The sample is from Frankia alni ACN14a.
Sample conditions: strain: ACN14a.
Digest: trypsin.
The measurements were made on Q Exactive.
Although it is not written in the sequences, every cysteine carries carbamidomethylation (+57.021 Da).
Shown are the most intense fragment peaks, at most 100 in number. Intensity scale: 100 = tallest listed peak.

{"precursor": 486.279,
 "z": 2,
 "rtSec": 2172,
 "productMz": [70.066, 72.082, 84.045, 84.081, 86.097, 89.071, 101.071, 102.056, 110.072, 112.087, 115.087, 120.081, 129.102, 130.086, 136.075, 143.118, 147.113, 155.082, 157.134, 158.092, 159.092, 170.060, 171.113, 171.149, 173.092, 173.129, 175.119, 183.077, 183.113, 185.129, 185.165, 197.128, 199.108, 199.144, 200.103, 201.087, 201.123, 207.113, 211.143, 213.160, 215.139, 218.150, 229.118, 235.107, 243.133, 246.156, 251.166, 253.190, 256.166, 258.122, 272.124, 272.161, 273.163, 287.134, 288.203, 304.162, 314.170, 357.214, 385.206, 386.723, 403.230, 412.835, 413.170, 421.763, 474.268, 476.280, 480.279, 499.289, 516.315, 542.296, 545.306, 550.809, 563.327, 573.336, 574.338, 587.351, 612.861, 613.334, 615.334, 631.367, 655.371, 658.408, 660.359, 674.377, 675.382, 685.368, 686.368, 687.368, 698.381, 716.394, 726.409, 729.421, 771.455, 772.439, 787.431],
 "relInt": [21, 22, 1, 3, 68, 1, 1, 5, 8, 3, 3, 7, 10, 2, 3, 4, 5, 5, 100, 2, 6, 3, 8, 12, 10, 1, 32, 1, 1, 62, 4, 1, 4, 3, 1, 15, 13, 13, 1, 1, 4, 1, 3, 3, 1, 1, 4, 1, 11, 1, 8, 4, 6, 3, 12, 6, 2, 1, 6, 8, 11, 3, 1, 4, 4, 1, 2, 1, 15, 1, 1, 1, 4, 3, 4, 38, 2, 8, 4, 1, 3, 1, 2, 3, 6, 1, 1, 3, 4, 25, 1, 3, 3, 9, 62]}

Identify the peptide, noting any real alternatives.
ALAEALVER 0.99

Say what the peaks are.
y1 +R = 175.12, y2 +E = 304.16, y3 +V = 403.23, y4 +L = 516.32, y5 +A = 587.35, y6 +E = 716.39, y7 +A = 787.43, b2 +AL = 185.13, b3 +A = 256.17, b4 +E = 385.21, y1-NH3 = 158.09, y2-NH3 = 287.13, y4-NH3 = 499.29, y6-H2O = 698.38, a2 = 157.13, a4 = 357.21, int. AE-CO = 173.09, int. AE-H2O = 183.08, int. LV-CO = 185.17, int. AE = 201.09, int. VE-CO = 201.12, int. LV = 213.16, int. VE = 229.12, int. AEA = 272.12, int. LAE = 314.17, immonium V = 72.08, immonium E-H2O = 84.05, immonium L/I = 86.10, immonium E = 102.06, immonium R-NH3 = 112.09

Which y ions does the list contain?
y1, y2, y3, y4, y5, y6 and y7.

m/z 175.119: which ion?
The peak at m/z 175.119 is y1: the last residue (R), charge 1+.

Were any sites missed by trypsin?
Missed cleavages: none.